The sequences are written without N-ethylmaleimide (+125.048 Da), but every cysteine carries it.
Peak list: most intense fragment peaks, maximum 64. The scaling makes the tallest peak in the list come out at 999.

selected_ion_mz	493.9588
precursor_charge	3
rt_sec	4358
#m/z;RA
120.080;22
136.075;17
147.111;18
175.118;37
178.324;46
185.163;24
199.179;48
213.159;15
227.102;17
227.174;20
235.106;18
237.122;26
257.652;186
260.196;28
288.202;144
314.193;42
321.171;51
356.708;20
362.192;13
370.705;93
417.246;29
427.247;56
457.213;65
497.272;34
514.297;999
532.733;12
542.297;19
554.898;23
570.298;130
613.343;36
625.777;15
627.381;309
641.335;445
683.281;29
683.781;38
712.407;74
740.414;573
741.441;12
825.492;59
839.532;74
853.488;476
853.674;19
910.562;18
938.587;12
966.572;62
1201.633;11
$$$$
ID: RN(deam)GQLAVLLPELR, 80%; alternatively RNGQ(deam)LAVLLPELR, 5%
Precursor neutral mass: 1478.855 Da
Annotated peaks under the best match: 175.12 -> y1, 185.16 -> int(VL-CO), 199.18 -> int(LL-CO), 213.16 -> int(VL), 227.10 -> int(PE), 227.17 -> int(LL), 257.65 -> y4(2+), 288.20 -> y2, 314.19 -> y5(2+), 321.17 -> b6(2+), 362.19 -> b7-NH3(2+), 370.71 -> b7(2+), 417.25 -> y3, 427.25 -> b8(2+), 457.21 -> b4, 497.27 -> y4-NH3, 514.30 -> y4, 570.30 -> b5, 613.34 -> a6, 627.38 -> y5, 641.34 -> b6, 825.49 -> a8, 839.53 -> y7, 853.49 -> b8, 910.56 -> y8, 966.57 -> b9

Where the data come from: Organisms in this study: Yarrowia lipolytica and Rhodotorula toruloides. The sample: strain: IFO0880; material: cells; method: label-free data-dependent acquisition, Orbitrap Fusion Lumos. Peptides were generated by digestion with trypsin. MS/MS fragmentation: HCD.